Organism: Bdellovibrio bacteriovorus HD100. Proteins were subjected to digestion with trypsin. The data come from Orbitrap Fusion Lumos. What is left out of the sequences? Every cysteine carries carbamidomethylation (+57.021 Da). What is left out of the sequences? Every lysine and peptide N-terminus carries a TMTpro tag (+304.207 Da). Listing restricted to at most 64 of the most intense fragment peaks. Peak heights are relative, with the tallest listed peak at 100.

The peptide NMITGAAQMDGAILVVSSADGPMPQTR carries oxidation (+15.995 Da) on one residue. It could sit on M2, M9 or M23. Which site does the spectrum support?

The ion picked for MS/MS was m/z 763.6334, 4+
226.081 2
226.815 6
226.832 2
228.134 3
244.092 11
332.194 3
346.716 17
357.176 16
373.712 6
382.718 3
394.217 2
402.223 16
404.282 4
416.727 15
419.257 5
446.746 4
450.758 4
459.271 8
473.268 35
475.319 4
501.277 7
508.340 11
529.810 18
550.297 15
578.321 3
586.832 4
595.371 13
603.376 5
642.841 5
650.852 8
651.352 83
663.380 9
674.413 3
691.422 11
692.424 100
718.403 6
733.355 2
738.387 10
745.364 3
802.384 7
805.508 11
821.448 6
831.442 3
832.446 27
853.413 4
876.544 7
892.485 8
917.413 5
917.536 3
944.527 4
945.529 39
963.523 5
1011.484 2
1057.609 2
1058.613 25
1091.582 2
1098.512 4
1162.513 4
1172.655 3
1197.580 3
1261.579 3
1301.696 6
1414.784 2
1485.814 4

On the basis of y7 at 802.384, y8 at 917.413 and y11 at 1162.513, the site that fits is M23, not M9. Take b2 at 550.297, b3 at 663.380 and b6 at 892.485: this evidence fits M23 and not M2. The modification sits at M23, so the peptide is NMITGAAQMDGAILVVSSADGPM(+15.99)PQTR.

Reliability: 99%
Fragment matches: 419.257 (b1), 501.277 (y4), 550.297 (b2), 663.380 (b3), 738.387 (y7-CH4SO), 745.364 (y6), 802.384 (y7), 821.448 (b5), 853.413 (y8-CH4SO), 892.485 (b6), 917.413 (y8), 963.523 (b7), 1011.484 (y10-CH4SO), 1091.582 (b8), 1098.512 (y11-CH4SO), 1162.513 (y11), 1197.580 (y12-CH4SO), 1261.579 (y12)